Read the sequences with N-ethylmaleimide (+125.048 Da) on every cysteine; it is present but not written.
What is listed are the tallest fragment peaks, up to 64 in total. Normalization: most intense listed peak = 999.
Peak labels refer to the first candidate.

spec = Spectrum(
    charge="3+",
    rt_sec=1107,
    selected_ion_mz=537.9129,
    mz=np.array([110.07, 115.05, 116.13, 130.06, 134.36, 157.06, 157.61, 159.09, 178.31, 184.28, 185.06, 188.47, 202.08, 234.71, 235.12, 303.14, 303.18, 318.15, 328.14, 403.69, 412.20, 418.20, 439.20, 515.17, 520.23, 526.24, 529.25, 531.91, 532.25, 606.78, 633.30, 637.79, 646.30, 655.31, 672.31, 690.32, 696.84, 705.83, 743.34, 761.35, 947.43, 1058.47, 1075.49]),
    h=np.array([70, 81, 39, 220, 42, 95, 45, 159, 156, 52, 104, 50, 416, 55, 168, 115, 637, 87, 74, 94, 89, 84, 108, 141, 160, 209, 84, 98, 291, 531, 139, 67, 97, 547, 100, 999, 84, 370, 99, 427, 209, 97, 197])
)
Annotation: 303.18 y(2), 418.20 y(3), 532.25 y(4), 633.30 y(5), 690.32 y(6), 761.35 y(7), 947.43 y(8), 1075.49 y(9), 606.78 y(10)(2+), 655.31 y(11)(2+), 705.83 y(12)(2+), 202.08 b(2), 672.31 y(6)-H2O, 743.34 y(7)-H2O, 1058.47 y(9)-NH3, 529.25 y(9)-H2O(2+), 646.30 y(11)-H2O(2+), 185.06 b(2)-NH3, 531.91 p-H2O(3+), 235.12 int(PH), 110.07 immonium H, 159.09 immonium W
Sequences that fit:
#1 SNTPHQWAGTNDQR - 99%
PTMs: none; Molecular formula: C66H98N24O24; Calculated mass: 1610.7186 Da; Precursor mass error: -1.1 ppm; Explained intensity: 74%; Backbone bonds with an ion: 11 of 13; Specificity: one end was not made by the enzyme; Order not shown by the fragments: S1-N2, Q13-R14

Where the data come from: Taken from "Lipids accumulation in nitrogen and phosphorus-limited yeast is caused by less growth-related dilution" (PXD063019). Organisms in this study: Yarrowia lipolytica and Rhodotorula toruloides. Sample details: strain: IFO0880; material: cells; method: label-free data-dependent acquisition, Orbitrap Fusion Lumos. The peptides result from digestion with trypsin. Frag. method: HCD.